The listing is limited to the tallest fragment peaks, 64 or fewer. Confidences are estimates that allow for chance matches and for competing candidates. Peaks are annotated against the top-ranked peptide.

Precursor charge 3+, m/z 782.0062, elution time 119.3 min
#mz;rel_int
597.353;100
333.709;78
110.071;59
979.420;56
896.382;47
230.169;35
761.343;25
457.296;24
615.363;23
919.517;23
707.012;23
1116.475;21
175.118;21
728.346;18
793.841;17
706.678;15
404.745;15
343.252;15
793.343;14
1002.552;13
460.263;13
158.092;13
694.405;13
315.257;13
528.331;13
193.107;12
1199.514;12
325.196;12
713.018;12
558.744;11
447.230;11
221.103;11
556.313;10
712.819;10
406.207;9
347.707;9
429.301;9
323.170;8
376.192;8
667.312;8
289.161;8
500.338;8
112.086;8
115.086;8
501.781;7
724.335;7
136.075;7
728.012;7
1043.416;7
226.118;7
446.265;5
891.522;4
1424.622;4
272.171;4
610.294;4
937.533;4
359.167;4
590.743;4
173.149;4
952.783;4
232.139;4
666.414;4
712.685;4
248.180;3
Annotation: 110.071 [H immonium] | 112.086 [R-NH3 immonium] | 136.075 [Y immonium] | 158.092 [y1-NH3] | 175.118 [y1] | 226.118 [PQ internal] | 230.169 [tag ion] | 232.139 [y2] | 289.161 [y3] | 315.257 [a1] | 323.170 [PPQ internal] | 343.252 [b1] | 359.167 [y4-NH3] | 376.192 [y4] | 429.301 [a2] | 447.230 [y5] | 457.296 [b2] | 500.338 [a3] | 528.331 [b3] | 558.744 [y12-CH4SO++] | 590.743 [y12++] | 597.353 [b4-H3PO4] | 610.294 [y6] | 667.312 [y7] | 694.405 [b5-H3PO4] | 724.335 [y8] | 896.382 [y10] | 919.517 [b7-H3PO4] | 979.420 [y11-CH4SO] | 1043.416 [y11] | 1116.475 [y12-CH4SO]
Sequence: [TMT6plex]-LNAS[Phospho]PPQM[Oxidation]HM[Oxidation]DGGGYASGGR
Assignment confidence: 99%
Elemental formula: C90[13C]4H148N28[15N]O35PS2 | Calculated mass: 2342.9976 Da | Mass error: -0.4 ppm | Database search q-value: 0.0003 | Measured neutral mass: 2342.997 Da

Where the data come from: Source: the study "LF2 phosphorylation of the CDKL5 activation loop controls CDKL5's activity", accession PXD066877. Sample origin: Chlamydomonas reinhardtii. Experimental condition: method: TMT 6-plex, Q Exactive Plus. Digestion was done with trypsin. The technique used to fragment the peptides was HCD.